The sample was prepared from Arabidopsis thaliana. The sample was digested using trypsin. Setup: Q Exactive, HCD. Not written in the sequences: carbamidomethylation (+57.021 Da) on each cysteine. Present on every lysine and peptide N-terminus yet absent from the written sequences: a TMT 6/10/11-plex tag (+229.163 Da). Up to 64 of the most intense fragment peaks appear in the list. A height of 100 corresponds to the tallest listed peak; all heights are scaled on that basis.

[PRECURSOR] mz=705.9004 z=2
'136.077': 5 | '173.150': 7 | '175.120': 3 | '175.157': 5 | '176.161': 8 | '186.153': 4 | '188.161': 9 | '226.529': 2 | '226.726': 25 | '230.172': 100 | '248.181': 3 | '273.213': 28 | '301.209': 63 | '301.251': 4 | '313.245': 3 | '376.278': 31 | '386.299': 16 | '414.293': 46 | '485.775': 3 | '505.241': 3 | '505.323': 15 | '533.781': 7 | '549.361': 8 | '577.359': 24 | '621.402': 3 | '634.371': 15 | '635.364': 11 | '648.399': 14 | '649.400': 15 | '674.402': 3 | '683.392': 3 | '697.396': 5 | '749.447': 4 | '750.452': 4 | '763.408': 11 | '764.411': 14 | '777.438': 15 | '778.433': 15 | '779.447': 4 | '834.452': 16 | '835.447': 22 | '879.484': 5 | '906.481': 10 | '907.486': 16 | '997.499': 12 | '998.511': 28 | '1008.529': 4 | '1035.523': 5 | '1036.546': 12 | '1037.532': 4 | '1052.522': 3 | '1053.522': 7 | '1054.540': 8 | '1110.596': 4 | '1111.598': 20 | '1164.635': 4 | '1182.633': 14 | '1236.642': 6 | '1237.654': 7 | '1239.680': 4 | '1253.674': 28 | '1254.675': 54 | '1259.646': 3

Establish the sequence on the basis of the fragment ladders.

The uncharged mass of the precursor at m/z 705.9004 (2+) is 1409.786 Da.

y fragments, read from the C-terminus, starting with one water and one proton (19.018):
y1 376.278: +357.260 = K(+229.16)
y2 505.323: +129.045 = E
y3 634.371: +129.048 = E
y4 763.408: +129.037 = E
y5 834.452: +71.044 = A
y6 997.499: +163.047 = Y
y7 1110.596: +113.097 = L/I
Beyond the last y ion, up to the whole peptide (MH+): 300.20 = A with the terminal +229.16

The b ladder begins at 1.007 (a proton) and is read from the N-terminus:
b1 301.209: +300.202 = A with the terminal +229.16
b2 414.293: +113.084 = L/I
b3 577.359: +163.066 = Y
b4 648.399: +71.040 = A
b5 777.438: +129.039 = E
b6 906.481: +129.043 = E
b7 1035.523: +129.042 = E
Subtract the last b ion from the whole peptide (MH+, less water): 357.26 = K(+229.16)

The peptide assignment is ALYAEEEK, for which the calculated mass is 1409.781 Da. The steps do not tell L from I, so the letters chosen there are not shown by the ladders.

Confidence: fairly high
Fragment annotation:
- immonium Y, 136.077
- intact tag, 230.172
- a1, 273.213
- b1, 301.209
- y1, 376.278
- a2, 386.299
- b2, 414.293
- y2, 505.323
- a3, 549.361
- b3, 577.359
- y3, 634.371
- y3 isotope, 635.364
- b4, 648.399
- precursor-NH3 2+, 697.396
- a5, 749.447
- y4, 763.408
- b5, 777.438
- y5, 834.452
- b6, 906.481
- y6, 997.499
- b7, 1035.523
- y7, 1110.596